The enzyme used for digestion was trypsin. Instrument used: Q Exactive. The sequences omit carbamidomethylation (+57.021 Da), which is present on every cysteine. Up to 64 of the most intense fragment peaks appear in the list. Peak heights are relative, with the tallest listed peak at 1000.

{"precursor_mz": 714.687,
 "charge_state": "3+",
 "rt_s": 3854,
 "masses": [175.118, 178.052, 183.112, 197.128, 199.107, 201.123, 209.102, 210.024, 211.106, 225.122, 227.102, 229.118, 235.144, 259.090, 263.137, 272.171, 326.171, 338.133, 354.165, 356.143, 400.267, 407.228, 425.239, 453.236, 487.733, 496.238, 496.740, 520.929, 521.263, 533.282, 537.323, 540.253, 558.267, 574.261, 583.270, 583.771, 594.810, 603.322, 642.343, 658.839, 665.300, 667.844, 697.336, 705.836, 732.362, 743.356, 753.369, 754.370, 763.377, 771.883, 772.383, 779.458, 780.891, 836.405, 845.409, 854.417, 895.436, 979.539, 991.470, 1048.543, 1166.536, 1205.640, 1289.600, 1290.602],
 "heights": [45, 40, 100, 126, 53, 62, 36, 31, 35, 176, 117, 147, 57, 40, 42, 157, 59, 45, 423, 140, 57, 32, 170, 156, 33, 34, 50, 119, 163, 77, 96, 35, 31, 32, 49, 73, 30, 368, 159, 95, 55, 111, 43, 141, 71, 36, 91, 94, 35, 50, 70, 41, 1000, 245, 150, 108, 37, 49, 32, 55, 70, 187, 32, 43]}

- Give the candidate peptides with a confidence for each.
  [Gln->pyro-Glu]-QLEVEPEEPEAENKHKPR
Conf.: confident
Close rivals: -

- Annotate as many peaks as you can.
  175.118 y(1)+; 197.128 a(2)+; 199.107 internal EP-CO; 201.123 internal EV-CO; 211.106 internal EV-H2O; 225.122 b(2)+; 227.102 internal EP; 229.118 internal EV; 259.090 internal EE; 272.171 y(2)+; 326.171 a(3)+; 338.133 internal EPE-H2O; 354.165 b(3)+; 356.143 internal EPE; 400.267 y(3)+; 425.239 a(4)+; 453.236 b(4)+; 537.323 y(4)+; 594.810 y(10)-NH3++; 603.322 y(10)++; 658.839 y(11)-H2O++; 667.844 y(11)++; 732.362 y(12)++; 771.883 y(13)-H2O++; 772.383 y(13)-NH3++; 779.458 y(6)+; 780.891 y(13)++; 836.405 y(14)-H2O++; 845.409 y(14)++; 979.539 y(8)+; 1205.640 y(10)+

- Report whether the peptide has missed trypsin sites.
  No cut occurred after K14, so the count is 1.